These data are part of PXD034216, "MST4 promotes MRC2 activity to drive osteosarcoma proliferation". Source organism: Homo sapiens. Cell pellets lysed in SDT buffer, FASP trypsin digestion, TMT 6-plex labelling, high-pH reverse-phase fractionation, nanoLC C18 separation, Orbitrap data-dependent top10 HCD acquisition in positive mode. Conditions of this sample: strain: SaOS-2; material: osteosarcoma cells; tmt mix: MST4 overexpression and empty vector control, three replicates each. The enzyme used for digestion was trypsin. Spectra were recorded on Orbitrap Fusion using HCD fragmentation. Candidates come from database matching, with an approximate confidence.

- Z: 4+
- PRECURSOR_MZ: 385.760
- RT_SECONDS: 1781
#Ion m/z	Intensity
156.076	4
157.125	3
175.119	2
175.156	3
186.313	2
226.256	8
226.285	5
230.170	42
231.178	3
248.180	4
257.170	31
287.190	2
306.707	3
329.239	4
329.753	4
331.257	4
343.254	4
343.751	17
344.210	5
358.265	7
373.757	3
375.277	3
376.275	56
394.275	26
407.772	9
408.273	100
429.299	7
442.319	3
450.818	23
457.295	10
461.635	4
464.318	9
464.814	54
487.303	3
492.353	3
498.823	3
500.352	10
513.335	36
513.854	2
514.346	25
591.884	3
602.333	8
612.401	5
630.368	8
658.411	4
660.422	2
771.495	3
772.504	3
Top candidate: (+229.16)-VK(+229.16)ELVHK(+229.16)
Confidence in the match: leaning, 65%
Runners-up: (+229.16)-VK(+229.16)EIVHK(+229.16), doubtful, 35%
The sequence fits with Ile and with Leu.
Peak annotations under the best match:
- whole tag, 230.170
- y2++, 257.170
- y3++, 306.707
- b1, 329.239
- b2++, 343.751
- y1-H2O, 358.265
- y1, 376.275
- b3++, 408.273
- b4++, 464.814
- K(+229.16)E internal, 487.303
- y2, 513.335
- b5++, 514.346
- y3, 612.401